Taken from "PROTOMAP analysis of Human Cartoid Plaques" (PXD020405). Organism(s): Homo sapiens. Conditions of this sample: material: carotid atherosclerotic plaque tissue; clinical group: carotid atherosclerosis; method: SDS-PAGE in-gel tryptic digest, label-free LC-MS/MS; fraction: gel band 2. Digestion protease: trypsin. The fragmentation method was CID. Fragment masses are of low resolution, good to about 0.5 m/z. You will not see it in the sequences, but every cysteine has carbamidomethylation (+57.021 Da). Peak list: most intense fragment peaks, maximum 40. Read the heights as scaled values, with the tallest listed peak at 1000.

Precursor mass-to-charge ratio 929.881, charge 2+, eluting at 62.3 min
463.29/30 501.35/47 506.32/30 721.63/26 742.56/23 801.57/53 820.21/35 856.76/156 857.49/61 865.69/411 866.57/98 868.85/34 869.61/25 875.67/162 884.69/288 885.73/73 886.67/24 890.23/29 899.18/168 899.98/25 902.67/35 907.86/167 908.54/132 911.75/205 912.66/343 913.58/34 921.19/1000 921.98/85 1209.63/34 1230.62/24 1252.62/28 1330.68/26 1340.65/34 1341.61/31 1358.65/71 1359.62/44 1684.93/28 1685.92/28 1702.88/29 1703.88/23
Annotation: no ion series assigned
Match: no confident match
Precursor neutral mass: 1857.747 Da